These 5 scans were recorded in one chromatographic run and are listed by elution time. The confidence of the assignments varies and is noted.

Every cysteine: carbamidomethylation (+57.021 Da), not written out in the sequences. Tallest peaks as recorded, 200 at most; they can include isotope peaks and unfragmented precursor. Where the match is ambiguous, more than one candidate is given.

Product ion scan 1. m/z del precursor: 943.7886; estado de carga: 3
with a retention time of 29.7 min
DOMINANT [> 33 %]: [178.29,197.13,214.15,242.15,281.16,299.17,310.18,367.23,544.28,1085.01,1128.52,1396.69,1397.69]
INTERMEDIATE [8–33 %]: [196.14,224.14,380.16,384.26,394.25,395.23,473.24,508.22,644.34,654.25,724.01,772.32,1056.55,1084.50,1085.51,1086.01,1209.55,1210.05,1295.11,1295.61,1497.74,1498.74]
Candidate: (pyro)-QIGIYSPNGQQYTPQDREQVAYYK (90%)
Molecular formula: C127H185N33O41
Matched intensity: 56%
Bond coverage: 7 of 23
Marked peaks:
ion	m/z
y11	1396.69
a4	367.23
b19-H2O²⁺	1085.01
int QVA	299.17
y11+i	1397.69
a2	197.13
y2	310.18
y4	544.28
y20-NH3²⁺+i	1210.05
y12	1497.74
y3	473.24
y18-NH3²⁺	1084.50
y8	1056.55
y12+i	1498.74
b19-H2O²⁺+i	1085.51
b19-H2O²⁺+2i	1086.01
y20-NH3²⁺	1209.55
b4	395.23

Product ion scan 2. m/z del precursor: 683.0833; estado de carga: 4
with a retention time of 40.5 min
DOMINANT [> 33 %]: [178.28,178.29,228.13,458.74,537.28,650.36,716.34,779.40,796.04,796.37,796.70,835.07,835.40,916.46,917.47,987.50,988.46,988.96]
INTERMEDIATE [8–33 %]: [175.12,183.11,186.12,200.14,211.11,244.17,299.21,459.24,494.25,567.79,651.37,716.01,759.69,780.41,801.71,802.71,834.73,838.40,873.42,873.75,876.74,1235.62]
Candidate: CQRTKLEAAVAEAEQQGEAALNDAR (60%)
Marked peaks:
ion	m/z
b7	916.46
b7²⁺	458.74
b8	987.50
b7+i	917.47
y1	175.12
b8²⁺	494.25
b7²⁺+i	459.24

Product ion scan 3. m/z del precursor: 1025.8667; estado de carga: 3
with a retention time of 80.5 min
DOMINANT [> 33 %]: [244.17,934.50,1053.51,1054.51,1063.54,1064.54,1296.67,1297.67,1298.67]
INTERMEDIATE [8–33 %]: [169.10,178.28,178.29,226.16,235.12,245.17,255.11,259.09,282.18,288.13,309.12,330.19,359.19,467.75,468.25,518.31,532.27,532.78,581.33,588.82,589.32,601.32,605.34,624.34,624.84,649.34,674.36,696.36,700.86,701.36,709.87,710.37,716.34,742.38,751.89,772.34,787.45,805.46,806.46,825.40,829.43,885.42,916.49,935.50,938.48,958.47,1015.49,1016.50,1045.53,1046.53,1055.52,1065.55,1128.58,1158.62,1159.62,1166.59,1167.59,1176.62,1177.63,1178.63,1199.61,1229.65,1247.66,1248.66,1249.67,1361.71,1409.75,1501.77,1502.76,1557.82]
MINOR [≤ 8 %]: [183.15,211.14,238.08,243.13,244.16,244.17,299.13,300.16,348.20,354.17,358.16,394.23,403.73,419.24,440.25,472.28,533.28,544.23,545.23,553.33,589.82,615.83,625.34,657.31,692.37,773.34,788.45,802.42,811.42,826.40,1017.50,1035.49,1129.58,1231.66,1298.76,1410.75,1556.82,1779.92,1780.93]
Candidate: HPLAVSSLEELANGTFLPAIGEIDELDPK (99%)
Molecular formula: C138H219N33O46
Matched intensity: 73%
Bond coverage: 26 of 28
Marked peaks:
ion	m/z
y2	244.17
y12	1296.67
b10	1063.54
y12+i	1297.67
b10+i	1064.54
b9	934.50
y12+2i	1298.67
y9	1015.49
b2	235.12
b12	1247.66
b11+i	1177.63
b11	1176.62
b10²⁺	532.27
int PLA	282.18
int PA	169.10
b8	805.46
b12+i	1248.66
b10-H2O+i	1046.53
b11²⁺	588.82
y9+i	1016.50
b10-H2O	1045.53
int PAIGE	468.25
int PAIGEI	581.33
b9²⁺	467.75
b5	518.31
b3-H2O	330.19
b10²⁺+i	532.78
b10+2i	1065.55
y7	829.43
b11²⁺+i	589.32
b9+i	935.50
int EE	259.09
y5	601.32
y10	1128.58
b14-H2O²⁺+i	701.36
b11-H2O	1158.62
y6	716.34
y2-H2O	226.16
b8-H2O	787.45
y3	359.19
y13	1409.75
b7-H2O	674.36
y2+i	245.17
b12²⁺+i	624.84
b14²⁺	709.87
b12²⁺	624.34
b14-H2O²⁺	700.86
y8	958.47
b11+2i	1178.63
b15-H2O	1501.77
b12-H2O	1229.65
b15-H2O+i	1502.76
b8+i	806.46
b13	1361.71
b11-H2O+i	1159.62
b6	605.34
b12+2i	1249.67
y11	1199.61
y14+i	1557.82
b9-H2O	916.49
b12²⁺+2i	625.34
b7	692.37
b10²⁺+2i	533.28
int EID	358.16
y13+i	1410.75
y9+2i	1017.50
b17	1779.92
b17+i	1780.93
int LE	243.13
b8-H2O²⁺	394.23
int IGE	300.16
int PL-CO	183.15
y4	472.28
y10+i	1129.58
b11²⁺+2i	589.82
b8-H2O+i	788.45
y7-H2O	811.42
b4	419.24
y14	1556.82
int PL	211.14
b3	348.20

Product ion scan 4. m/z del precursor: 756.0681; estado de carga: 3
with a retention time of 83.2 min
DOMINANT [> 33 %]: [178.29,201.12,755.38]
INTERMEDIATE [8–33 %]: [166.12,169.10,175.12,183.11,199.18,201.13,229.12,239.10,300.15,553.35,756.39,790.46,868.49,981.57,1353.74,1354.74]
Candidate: DLANSAIDLSDGLISDLGHIVK (90%)
Molecular formula: C98H164N26O35
Matched intensity: 43%
Bond coverage: 6 of 21
Marked peaks:
ion	m/z
a2	201.12
b2	229.12
y8	868.49
y13	1353.74
y9	981.57
y13+i	1354.74
y5	553.35
b3	300.15

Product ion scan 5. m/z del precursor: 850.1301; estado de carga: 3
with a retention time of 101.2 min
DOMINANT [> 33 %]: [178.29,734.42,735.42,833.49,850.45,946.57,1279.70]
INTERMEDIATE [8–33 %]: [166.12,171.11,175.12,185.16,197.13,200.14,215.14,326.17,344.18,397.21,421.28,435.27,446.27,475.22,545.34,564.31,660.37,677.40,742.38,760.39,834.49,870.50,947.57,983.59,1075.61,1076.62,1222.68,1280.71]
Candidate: LTEMITAPVEALGFELVGIEFIR (99%)
Molecular formula: C118H190N26O34S
Matched intensity: 71%
Bond coverage: 14 of 22
Marked peaks:
ion	m/z
y6	734.42
y7	833.49
y11	1279.70
y6+i	735.42
y8	946.57
b3-H2O	326.17
y9	1075.61
y5-NH3	660.37
y1	175.12
y11+i	1280.71
y9+i	1076.62
y5	677.40
int APVE	397.21
y10	1222.68
y3	435.27
y7+i	834.49
y4	564.31
b2-H2O	197.13
y8+i	947.57
b2	215.14
b7-H2O	742.38
int LG	171.11
b7	760.39
b3	344.18
b4	475.22

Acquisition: Sample organism: Escherichia coli. Conditions of this sample: run type: fraction series; strain: K12; material: affinity pull-down eluate from cell lysate; genotype: SPA-tagged yacL; treatment: anti-FLAG pull-down, bait YacL; extract: sulfo-SDA crosslinked tryptic peptides, peptide size exclusion fraction; fraction: SEC fraction 07. The peptides come from proteins digested with trypsin. The peptides were measured on Orbitrap Fusion Lumos.